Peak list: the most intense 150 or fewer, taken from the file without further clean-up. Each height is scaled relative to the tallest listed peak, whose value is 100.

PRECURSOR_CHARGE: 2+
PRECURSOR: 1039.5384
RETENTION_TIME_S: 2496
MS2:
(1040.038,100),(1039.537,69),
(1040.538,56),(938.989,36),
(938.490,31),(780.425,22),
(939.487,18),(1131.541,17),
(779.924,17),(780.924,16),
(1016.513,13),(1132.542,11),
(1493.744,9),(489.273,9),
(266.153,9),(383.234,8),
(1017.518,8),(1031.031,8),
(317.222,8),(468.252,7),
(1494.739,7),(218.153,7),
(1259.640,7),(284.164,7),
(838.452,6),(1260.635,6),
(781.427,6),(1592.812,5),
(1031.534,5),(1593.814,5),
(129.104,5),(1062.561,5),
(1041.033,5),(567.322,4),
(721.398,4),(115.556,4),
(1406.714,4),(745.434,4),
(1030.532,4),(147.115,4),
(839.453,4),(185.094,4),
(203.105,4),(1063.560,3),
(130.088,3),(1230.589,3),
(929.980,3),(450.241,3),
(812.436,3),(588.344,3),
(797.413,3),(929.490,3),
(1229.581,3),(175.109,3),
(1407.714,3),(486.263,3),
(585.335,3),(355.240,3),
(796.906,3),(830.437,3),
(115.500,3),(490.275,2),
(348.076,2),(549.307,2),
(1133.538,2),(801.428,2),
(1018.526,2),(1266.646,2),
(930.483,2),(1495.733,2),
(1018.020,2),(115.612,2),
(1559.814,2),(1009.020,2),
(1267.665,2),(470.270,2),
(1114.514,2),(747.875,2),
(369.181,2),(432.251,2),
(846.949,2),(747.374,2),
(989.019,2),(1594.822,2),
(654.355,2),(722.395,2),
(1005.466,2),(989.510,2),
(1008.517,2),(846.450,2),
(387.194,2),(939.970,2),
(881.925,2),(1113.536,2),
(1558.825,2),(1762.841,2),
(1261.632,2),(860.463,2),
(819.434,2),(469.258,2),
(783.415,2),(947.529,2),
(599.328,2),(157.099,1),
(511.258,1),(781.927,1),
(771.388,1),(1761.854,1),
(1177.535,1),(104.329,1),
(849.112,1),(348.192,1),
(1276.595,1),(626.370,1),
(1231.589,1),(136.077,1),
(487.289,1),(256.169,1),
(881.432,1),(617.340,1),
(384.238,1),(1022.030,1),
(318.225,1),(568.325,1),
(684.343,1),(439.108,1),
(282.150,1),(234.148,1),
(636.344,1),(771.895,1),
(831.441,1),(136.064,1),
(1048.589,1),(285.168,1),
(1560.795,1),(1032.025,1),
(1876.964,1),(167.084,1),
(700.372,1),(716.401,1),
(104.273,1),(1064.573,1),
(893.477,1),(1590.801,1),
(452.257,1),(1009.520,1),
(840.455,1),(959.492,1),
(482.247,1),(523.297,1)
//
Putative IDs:
1) TTPSVVSFKN[+0.9840]GENQVGDVAK - 99%
Modifications: deamidation on N10 | Calculated mass: 2077.0328 Da | Precursor error: +14.2 ppm | Backbone bonds with an ion: 17 of 19 | Measured neutral mass: 2077.062 Da
Fragment ions: 147.115: y1, 218.153: y2, 317.222: y3, 432.251: y4, 489.273: y5, 588.344: y6, 716.401: y7, 959.492: y9, 1016.513: y10, 1131.541: y11, 1259.640: y12, 1406.714: y13, 1493.744: y14, 747.374: y14(2+), 1592.812: y15, 796.906: y15(2+), 846.450: y16(2+), 938.490: y18(2+), 989.019: y19(2+), 203.105: b2, 387.194: b4, 486.263: b5, 585.335: b6, 819.434: b8, 947.529: b9, 1062.561: b10, 1761.854: b17, 881.432: b17(2+), 129.104: y1-18, 130.088: y1-17, 812.436: y8-18, 1113.536: y11-18, 1114.514: y11-17, 929.490: y18-18(2+), 929.980: y18-17(2+), 185.094: b2-18, 282.150: b3-18, 369.181: b4-18, 468.252: b5-18, 567.322: b6-18, 654.355: b7-18, 801.428: b8-18, 175.109: a2, 1030.532: parent-18(2+), 1031.031: parent-17(2+), 1039.537: parent(2+), 157.099: internal VG, 266.153: internal PSV-18, 284.164: internal PSV, 383.234: internal PSVV, 470.270: internal PSVVS, 617.340: internal PSVVSF, 285.168: internal PSV+i, 318.225: y3+i, 384.238: internal PSVV+i, 469.258: b5-18+i, 490.275: y5+i, 568.325: b6-18+i, 747.875: y14(2+)+i, 797.413: y15(2+)+i, 846.949: y16(2+)+i, 930.483: y18-17(2+)+i, 938.989: y18(2+)+i, 939.487: y18(2+)+2i, 1017.518: y10+i, 1018.526: y10+2i, 1031.534: parent-17(2+)+i, 1040.038: parent(2+)+i, 1040.538: parent(2+)+2i, 1041.033: parent(2+)+3i, 1063.560: b10+i, 1064.573: b10+2i, 1132.542: y11+i, 1133.538: y11+2i, 1260.635: y12+i, 1261.632: y12+2i, 1407.714: y13+i, 1494.739: y14+i, 1495.733: y14+2i, 1593.814: y15+i, 1594.822: y15+2i

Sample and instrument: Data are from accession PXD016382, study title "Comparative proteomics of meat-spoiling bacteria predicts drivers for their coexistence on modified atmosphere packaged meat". Sample conditions: material: bacterial cells; medium: meat simulation medium; time: exponential growth phase. Digestion: trypsin. The instrument was Q Exactive HF-X, and the fragmentation method was HCD.